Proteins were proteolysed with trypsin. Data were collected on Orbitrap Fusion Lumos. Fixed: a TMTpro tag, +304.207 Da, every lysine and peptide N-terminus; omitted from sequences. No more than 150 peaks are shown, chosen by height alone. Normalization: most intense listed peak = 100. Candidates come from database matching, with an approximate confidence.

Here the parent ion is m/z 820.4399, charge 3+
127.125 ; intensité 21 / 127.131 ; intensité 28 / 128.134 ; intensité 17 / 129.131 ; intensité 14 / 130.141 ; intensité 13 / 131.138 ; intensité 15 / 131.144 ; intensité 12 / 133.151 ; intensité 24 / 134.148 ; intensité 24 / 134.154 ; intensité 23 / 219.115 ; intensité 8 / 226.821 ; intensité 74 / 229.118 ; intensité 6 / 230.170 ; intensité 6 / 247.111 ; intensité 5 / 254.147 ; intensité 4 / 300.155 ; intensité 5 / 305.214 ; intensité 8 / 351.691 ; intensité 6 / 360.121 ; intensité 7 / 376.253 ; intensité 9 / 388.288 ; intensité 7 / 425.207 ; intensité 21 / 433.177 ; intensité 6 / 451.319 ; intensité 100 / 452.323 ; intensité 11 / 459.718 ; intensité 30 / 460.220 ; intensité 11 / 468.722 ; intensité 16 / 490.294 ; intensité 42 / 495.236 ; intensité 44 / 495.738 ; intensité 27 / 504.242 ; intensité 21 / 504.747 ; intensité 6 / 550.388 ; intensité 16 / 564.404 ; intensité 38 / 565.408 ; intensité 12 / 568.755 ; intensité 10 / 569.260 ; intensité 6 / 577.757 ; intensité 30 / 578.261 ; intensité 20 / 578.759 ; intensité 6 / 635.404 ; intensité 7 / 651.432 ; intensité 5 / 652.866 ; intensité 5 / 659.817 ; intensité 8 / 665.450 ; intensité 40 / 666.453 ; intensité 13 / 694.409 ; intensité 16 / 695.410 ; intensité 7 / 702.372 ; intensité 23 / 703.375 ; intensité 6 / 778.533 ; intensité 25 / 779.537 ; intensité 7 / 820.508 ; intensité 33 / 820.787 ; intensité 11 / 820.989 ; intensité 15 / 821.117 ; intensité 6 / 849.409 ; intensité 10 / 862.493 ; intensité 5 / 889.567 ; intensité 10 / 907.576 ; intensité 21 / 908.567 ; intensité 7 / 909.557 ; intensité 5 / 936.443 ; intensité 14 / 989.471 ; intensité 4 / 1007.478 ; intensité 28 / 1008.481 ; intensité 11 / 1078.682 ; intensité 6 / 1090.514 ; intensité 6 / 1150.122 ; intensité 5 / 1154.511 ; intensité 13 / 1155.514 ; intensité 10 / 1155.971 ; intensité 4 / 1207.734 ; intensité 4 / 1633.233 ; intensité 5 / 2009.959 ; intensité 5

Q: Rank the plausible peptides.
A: ANPDM[Oxidation]SAM[Oxidation]VEGIELTLK
Confidence in the match: 0.99

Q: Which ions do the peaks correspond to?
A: 127.125 is reporter ion, 127.131 is reporter ion, 128.134 is reporter ion, 129.131 is reporter ion, 130.141 is reporter ion, 131.138 is reporter ion, 131.144 is reporter ion, 133.151 is reporter ion, 134.148 is reporter ion, 134.154 is reporter ion, 219.115 is int M[Oxidation]V-CO, 229.118 is int VE, 247.111 is int M[Oxidation]V, 300.155 is int EGI, 305.214 is cleaved tag, 360.121 is int PDM[Oxidation], 376.253 is b_1, 433.177 is int M[Oxidation]VEG, 451.319 is y_1, 452.323 is y_1 iso1, 490.294 is b_2, 564.404 is y_2, 565.408 is y_2 iso1, 665.450 is y_3, 666.453 is y_3 iso1, 702.372 is b_4, 703.375 is b_4 iso1, 778.533 is y_4, 779.537 is y_4 iso1, 849.409 is b_5, 889.567 is y_5-H2O, 907.576 is y_5, 936.443 is b_6, 989.471 is b_7-H2O, 1007.478 is b_7, 1008.481 is b_7 iso1, 1090.514 is b_8-CH4SO, 1154.511 is b_8, 1155.514 is b_8 iso1